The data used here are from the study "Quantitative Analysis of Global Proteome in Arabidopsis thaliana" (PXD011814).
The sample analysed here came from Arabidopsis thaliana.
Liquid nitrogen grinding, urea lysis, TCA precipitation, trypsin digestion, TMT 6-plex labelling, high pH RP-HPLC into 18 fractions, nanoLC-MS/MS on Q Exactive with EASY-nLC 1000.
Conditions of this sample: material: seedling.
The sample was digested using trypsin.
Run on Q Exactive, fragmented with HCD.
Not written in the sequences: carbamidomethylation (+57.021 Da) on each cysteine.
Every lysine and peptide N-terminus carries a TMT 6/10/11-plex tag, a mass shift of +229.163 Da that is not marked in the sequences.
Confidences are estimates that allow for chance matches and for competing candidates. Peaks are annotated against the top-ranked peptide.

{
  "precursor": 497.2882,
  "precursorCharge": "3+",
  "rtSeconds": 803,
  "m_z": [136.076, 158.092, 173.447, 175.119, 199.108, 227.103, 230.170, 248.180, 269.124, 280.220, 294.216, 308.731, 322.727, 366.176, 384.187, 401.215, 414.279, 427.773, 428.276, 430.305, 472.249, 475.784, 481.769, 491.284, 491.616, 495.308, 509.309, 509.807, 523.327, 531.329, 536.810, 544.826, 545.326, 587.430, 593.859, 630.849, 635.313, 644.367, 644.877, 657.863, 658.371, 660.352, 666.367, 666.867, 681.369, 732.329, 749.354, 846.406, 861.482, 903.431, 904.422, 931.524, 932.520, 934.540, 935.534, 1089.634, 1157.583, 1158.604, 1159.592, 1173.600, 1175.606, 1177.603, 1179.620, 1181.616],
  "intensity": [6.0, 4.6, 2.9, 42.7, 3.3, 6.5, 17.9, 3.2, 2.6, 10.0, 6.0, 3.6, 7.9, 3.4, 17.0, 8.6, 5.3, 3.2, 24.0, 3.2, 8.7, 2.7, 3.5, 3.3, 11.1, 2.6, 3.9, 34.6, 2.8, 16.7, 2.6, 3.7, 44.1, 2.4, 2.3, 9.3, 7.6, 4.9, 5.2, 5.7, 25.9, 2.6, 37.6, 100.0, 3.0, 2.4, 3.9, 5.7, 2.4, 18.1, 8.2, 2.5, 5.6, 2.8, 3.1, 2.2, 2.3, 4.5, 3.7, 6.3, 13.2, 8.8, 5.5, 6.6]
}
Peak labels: {"imm Y": 136.076, "y1-NH3": 158.092, "y1": 175.119, "int(PE-CO)": 199.108, "int(PE)": 227.103, "intact tag": 230.170, "int(GPN)": 269.124, "b1^2+": 294.216, "b2^2+": 322.727, "y6-H2O^2+": 366.176, "y3-NH3": 384.187, "y3": 401.215, "b4^2+": 428.276, "y4": 472.249, "precursor-H2O^3+": 491.284, "precursor-NH3^3+": 491.616, "b5^2+": 509.807, "b6-NH3^2+": 536.810, "b6^2+": 545.326, "b1": 587.430, "b7^2+": 593.859, "y5": 635.313, "b8^2+": 658.371, "y6-NH3": 732.329, "y6": 749.354, "y7": 846.406, "y8": 903.431, "b6": 1089.634}
Peptide: KGPNYAPER
Estimated confidence: 99%
Also possible: none found
Chemical formula: C61[13C]8H110N16[15N]2O18 | Calculated monoisotopic mass: 1488.8455 Da | Share of listed intensity explained: 51% | Cleavages seen: 8 of 8 | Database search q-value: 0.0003 | Protein: Phenylalanine--tRNA ligase alpha subunit, cytoplasmic (At4g39280, Q9T034) | Taxon: Arabidopsis thaliana